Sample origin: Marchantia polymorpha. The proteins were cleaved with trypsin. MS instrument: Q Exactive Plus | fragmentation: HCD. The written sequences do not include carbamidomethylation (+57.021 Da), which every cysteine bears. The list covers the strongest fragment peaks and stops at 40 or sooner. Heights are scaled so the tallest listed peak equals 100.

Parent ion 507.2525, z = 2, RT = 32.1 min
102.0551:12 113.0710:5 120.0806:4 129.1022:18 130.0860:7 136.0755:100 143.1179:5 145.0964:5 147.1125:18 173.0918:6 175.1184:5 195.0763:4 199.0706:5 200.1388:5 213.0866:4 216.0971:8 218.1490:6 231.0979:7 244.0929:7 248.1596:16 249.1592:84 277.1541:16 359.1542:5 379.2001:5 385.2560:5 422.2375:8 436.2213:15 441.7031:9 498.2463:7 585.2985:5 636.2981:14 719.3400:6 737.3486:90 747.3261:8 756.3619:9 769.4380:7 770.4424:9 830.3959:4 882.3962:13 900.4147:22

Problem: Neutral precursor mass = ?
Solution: First m/z − 1.00728, then × 2: 1012.490 Da.

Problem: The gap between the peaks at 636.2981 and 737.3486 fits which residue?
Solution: A difference of 101.0505 is observed; it matches threonine (T), residue mass 101.0477.

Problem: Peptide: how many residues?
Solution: Residues: 9.

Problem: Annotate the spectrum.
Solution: 147.11 (y1 +K) | 248.16 (y2 +T) | 379.20 (y3 +M) | 436.22 (y4 +G) | 636.30 (y6 +EA) | 737.35 (y7 +T) | 900.41 (y8 +Y) | 277.15 (b2 +LY) | 129.10 (y1-H2O) | 130.09 (y1-NH3) | 719.34 (y7-H2O) | 882.40 (y8-H2O) | 441.70 (y8-H2O(2+)) | 249.16 (a2) | 498.25 (parent-H2O(2+)) | 213.09 (TE-H2O internal) | 231.10 (TE internal) | 359.15 (TEAG internal) | 102.06 (imm(E)) | 136.08 (imm(Y))

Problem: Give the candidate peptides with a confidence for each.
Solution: LYTEAGMTK
Confidence: 0.99
Also possible: n/a

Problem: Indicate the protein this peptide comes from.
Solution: Beta-galactosidase (Mp_4g01390, A0AAF6B559), residues 608 to 616; the same sequence is also encoded elsewhere (other genes: 1).

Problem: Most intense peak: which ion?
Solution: At m/z 136.0755 the ion is imm(Y), which denotes the immonium ion of tyrosine.